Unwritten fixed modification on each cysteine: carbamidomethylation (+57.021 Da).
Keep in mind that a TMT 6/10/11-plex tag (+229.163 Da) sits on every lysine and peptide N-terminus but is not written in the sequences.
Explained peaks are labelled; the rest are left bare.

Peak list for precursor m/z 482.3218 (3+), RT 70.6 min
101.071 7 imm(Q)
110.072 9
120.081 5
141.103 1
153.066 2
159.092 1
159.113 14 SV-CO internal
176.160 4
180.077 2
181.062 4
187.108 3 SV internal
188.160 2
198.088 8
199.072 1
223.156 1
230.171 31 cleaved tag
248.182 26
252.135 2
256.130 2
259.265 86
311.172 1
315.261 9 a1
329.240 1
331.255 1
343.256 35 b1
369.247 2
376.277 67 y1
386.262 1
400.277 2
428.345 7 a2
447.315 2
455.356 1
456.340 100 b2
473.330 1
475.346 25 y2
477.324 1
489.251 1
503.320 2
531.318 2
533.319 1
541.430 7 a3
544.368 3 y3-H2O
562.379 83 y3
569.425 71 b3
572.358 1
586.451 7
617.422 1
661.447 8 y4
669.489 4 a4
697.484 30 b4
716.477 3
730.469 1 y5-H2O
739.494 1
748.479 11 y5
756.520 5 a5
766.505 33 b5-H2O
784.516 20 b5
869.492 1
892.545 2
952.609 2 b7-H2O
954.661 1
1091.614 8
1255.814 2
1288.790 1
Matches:
1. LLIQSVSVK, 99%
Modifications: only the fixed ones
Formula: C61[13C]8H123N13[15N]2O17
Cleavages seen: 8 of 8
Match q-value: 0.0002
Order taken from the database: none

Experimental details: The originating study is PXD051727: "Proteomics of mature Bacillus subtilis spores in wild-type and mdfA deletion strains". Species sampled: Bacillus subtilis PY79. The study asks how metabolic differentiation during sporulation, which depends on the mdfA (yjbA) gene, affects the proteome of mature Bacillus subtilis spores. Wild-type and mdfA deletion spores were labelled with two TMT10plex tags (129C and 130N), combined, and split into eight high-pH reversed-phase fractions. Protein cleavage by trypsin. Run on Orbitrap Fusion.